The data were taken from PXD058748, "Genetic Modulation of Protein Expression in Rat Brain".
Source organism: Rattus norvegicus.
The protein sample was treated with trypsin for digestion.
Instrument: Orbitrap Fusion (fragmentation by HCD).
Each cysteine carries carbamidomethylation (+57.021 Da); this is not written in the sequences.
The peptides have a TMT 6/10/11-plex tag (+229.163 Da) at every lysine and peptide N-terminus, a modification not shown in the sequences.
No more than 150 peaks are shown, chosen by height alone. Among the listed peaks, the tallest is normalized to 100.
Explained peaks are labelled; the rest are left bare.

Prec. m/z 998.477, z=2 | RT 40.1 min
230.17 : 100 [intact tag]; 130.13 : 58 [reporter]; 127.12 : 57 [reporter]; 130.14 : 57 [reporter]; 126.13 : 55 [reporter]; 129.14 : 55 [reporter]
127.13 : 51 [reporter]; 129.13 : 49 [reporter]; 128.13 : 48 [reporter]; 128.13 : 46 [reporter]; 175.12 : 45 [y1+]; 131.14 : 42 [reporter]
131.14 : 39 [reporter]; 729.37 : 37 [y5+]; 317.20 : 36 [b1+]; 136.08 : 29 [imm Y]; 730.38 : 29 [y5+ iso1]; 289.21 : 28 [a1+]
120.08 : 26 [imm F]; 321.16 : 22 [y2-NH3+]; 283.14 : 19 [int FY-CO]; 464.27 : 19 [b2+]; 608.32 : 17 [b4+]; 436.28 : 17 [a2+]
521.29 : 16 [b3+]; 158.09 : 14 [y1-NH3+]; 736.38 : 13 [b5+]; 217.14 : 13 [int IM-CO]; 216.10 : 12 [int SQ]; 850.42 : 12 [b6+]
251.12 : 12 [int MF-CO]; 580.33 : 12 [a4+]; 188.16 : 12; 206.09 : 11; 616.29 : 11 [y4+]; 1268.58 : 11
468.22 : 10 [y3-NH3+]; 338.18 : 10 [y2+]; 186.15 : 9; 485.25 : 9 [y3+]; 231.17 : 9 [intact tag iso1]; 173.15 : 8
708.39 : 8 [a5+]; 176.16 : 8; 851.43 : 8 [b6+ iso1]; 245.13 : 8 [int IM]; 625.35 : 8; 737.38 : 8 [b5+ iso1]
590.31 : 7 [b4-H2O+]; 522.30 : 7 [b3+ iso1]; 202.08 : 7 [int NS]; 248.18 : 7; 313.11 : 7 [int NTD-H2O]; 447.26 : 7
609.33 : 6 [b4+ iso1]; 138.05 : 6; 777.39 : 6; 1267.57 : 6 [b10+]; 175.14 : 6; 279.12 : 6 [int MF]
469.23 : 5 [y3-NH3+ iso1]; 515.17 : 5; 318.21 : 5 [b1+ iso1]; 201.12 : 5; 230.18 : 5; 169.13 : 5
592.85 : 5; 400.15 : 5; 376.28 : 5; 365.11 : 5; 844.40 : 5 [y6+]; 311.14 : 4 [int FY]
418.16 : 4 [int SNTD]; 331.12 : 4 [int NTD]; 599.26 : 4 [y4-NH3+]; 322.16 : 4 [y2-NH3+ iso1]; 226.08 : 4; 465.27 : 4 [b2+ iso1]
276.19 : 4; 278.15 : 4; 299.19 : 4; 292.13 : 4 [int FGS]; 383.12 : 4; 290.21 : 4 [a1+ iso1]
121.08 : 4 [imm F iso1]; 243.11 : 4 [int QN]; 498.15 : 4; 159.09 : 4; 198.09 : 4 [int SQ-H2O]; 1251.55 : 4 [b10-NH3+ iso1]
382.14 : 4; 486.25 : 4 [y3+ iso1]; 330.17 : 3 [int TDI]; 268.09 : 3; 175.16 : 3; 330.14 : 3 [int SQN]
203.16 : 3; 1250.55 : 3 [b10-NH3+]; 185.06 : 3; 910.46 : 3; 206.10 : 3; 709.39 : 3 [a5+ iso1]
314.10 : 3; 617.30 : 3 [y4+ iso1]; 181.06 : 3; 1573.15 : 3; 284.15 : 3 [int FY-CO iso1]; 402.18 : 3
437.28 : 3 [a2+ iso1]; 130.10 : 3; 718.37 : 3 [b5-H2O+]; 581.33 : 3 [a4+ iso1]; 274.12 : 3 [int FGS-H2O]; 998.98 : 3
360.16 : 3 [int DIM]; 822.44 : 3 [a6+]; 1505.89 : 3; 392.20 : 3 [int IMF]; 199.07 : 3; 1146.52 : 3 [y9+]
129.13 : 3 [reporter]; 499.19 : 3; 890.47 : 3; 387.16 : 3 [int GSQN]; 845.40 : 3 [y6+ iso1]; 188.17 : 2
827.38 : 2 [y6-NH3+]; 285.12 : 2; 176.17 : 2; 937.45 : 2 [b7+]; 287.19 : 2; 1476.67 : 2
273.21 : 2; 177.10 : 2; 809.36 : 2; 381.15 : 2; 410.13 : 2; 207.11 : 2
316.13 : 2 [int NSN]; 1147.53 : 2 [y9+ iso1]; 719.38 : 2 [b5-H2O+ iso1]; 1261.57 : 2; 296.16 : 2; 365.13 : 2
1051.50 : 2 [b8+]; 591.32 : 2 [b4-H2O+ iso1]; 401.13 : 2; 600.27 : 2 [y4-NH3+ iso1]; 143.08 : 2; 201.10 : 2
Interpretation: SFGSQNSNTDIMFYR, high, 99%
PTMs: only the fixed ones
Molecular formula: C84[13C]4H131N22[15N]O28S
Matched intensity: 84%
Bond coverage: 14 of 14
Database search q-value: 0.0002
Protein match: Ryanodine receptor 2 (Ryr2, B0LPN4)
Position in protein: 1282-1296
Precursor neutral mass: 1994.939 Da
Residues whose order the peaks leave open: none